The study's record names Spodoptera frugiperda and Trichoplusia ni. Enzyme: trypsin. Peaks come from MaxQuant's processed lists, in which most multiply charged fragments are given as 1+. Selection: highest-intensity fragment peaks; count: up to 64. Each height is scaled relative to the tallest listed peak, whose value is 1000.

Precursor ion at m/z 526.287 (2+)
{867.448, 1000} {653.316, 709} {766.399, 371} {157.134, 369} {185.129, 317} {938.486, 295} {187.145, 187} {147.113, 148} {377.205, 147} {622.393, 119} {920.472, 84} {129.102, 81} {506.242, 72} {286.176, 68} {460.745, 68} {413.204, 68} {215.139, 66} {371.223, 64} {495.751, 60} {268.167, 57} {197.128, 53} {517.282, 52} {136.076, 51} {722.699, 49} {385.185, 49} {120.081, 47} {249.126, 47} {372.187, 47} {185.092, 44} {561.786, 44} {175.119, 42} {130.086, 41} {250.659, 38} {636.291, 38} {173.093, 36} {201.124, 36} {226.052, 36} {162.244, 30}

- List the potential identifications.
  LATLFETEK (99%)

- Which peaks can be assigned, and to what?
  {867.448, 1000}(y7) {653.316, 709}(y5) {766.399, 371}(y6) {157.134, 369}(a2) {185.129, 317}(b2) {938.486, 295}(y8) {187.145, 187}(int. TL-CO) {147.113, 148}(y1) {377.205, 147}(y3) {622.393, 119}(unknown) {920.472, 84}(y8-H2O) {129.102, 81}(y1-H2O) {506.242, 72}(y4) {286.176, 68}(b3) {460.745, 68}(y8-H2O^2) {413.204, 68}(unknown) {215.139, 66}(int. TL) {371.223, 64}(unknown) {495.751, 60}(unknown) {268.167, 57}(b3-H2O) {197.128, 53}(int. TL-H2O) {517.282, 52}(parent-H2O^2) {136.076, 51}(unknown) {722.699, 49}(unknown) {385.185, 49}(unknown) {120.081, 47}(F immonium) {249.126, 47}(unknown) {372.187, 47}(unknown) {185.092, 44}(unknown) {561.786, 44}(unknown) {175.119, 42}(unknown) {130.086, 41}(y1-NH3) {250.659, 38}(unknown) {636.291, 38}(y5-NH3) {173.093, 36}(int. AT) {201.124, 36}(unknown) {226.052, 36}(unknown) {162.244, 30}(unknown)

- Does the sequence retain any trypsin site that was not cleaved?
  None.